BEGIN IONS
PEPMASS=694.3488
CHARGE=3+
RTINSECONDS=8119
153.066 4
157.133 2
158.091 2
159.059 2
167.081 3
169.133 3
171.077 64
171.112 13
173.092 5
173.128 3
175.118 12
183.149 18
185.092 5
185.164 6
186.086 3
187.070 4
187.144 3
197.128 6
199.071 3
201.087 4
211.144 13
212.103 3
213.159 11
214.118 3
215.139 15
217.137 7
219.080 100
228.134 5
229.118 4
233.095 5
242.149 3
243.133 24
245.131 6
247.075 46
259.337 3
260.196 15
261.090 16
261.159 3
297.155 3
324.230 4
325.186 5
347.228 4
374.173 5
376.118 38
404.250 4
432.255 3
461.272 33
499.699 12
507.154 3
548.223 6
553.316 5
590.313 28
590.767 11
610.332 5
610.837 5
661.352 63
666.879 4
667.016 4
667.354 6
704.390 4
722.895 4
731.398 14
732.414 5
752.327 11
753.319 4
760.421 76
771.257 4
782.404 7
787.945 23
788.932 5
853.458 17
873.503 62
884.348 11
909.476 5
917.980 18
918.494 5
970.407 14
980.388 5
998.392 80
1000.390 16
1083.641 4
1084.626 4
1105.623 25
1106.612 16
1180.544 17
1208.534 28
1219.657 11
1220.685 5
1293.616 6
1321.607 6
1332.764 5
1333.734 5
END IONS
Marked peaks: nothing assigned
Match: none found

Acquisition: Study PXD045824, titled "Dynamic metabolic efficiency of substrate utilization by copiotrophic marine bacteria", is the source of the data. Species in the dataset: Alteromonas macleodii and Ruegeria pomeroyi DSS-3. Recorded for this sample: strain: DSS-3; material: cells; medium: acetate. The enzyme used for digestion was trypsin. What were the spectra measured on? Orbitrap Fusion.